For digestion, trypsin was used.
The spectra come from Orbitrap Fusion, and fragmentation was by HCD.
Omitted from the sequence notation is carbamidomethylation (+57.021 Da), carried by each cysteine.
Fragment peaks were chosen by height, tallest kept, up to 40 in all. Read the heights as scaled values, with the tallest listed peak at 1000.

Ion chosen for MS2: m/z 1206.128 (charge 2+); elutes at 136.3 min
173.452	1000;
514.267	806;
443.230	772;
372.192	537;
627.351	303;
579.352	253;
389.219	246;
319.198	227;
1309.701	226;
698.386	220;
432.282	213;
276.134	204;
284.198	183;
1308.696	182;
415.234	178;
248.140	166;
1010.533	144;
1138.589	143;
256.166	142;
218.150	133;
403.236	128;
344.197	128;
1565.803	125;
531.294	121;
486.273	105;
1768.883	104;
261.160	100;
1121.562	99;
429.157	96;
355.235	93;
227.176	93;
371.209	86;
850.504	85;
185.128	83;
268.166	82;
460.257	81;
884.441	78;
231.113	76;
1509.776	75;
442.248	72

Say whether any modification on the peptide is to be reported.
No modifications to list.

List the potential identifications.
QFLAALAMGAEGIQCGTIFLTAK (confidence 0.99)

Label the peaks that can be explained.
y2 218.150; y3 319.198; y4 432.282; y5 579.352; y8 850.504; y9 1010.533; y10 1138.589; y12 1308.696; y15 1565.803; y17(2+) 884.441; b2 276.134; b3 389.219; b4 460.257; b5 531.294; y10-17 1121.562; b3-18 371.209; b3-17 372.192; b4-18 442.248; b4-17 443.230; b5-17 514.267; b6-17 627.351; b7-17 698.386; a2 248.140; internal LA 185.128; internal LAA 256.166; internal FL 261.160; internal FLAA 403.236; y12 iso1 1309.701